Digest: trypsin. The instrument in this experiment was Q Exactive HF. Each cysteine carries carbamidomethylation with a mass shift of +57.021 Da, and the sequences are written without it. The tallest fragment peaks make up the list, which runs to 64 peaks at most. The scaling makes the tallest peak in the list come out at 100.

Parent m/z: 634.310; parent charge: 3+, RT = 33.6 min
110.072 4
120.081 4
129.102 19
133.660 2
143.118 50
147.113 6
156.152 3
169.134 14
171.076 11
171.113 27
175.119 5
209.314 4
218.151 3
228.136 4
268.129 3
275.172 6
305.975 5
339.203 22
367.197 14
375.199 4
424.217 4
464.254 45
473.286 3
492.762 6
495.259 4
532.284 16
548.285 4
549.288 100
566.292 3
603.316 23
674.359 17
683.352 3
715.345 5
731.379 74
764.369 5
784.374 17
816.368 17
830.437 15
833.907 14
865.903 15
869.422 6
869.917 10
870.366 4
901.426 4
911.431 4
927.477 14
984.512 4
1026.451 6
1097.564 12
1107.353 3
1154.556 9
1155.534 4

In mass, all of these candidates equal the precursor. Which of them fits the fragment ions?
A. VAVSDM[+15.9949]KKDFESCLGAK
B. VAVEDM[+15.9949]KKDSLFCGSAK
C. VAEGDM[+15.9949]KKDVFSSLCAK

A
Matched b and y ions: 13 for A, 7 for B and 5 for C.

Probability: 0.99
Peak assignments:
y1	147.113
y2	218.151
y3	275.172
y5	548.285
y7	764.369
y8	911.431
y9	1026.451
y10	1154.556
y12^2+	715.345
y14^2+	816.368
y15^2+	865.903
y16^2+	901.426
b2	171.113
y1-18	129.102
y14-64^2+	784.374
y15-64^2+	833.907
b4-18	339.203
a2	143.118
imm(F)	120.081